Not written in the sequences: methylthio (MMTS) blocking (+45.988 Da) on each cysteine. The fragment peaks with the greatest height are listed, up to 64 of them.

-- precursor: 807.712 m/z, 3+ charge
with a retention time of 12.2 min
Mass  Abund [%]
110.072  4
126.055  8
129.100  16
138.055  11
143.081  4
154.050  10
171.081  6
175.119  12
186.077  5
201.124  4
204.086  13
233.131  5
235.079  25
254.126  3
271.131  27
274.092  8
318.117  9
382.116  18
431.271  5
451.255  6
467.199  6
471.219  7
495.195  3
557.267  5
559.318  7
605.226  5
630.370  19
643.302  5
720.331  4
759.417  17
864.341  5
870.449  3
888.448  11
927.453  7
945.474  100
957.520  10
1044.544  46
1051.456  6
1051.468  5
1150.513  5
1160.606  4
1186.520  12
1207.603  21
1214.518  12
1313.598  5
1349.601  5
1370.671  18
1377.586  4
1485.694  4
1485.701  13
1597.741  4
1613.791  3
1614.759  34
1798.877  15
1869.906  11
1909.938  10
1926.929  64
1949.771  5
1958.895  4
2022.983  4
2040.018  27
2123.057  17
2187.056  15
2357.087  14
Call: SM(+15.99)M(+15.99)IGAGQKDYYVGEEAQQKR
Confidence: 99%
Next best: -
PTMs: oxidation on M2 and oxidation on M3
Molecular formula: C101H161N29O36S2
Theoretical neutral mass: 2420.1100 Da
Bonds covered: 16 of 20
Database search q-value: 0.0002
Observed mass: 2420.114 Da
Stretches of unproven order: S1-M2, G7-Q8, A17-Q18, Q19-K20
Assignments: 175.119: y1 | 235.079: b2 | 382.116: b3 | 431.271: y3 | 467.199: a4 | 495.195: b4 | 630.370: y5 | 759.417: y6 | 870.449: y7-H2O | 888.448: y7 | 927.453: y8-H2O | 945.474: y8 | 1044.544: y9 | 1051.456: b10 | 1150.513: b11-CH4SO | 1186.520: a11 | 1207.603: y10 | 1214.518: b11 | 1370.671: y11 | 1377.586: b12 | 1485.694: y12 | 1613.791: y13 | 1798.877: y15 | 1869.906: y16 | 1926.929: y17 | 2022.983: y18-NH3 | 2040.018: y18 | 2123.057: y19-CH4SO | 2187.056: y19

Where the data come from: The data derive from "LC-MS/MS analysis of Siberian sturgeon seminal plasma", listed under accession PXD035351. This sample is of Acipenser baerii origin. Seminal plasma by double centrifugation, 3 kDa concentration; TCEP reduction, MMTS alkylation, trypsin digestion, HLB desalting; Evosep One with C18 column, Orbitrap Exploris 480 DDA HCD, four MS1 ranges (350-600, 600-800, 800-1400, 350-1400 m/z). Experimental condition: material: seminal plasma; treatment: LH-RH injection. Protease for the digest: trypsin. Tandem mass spectra were obtained on Orbitrap Exploris 480.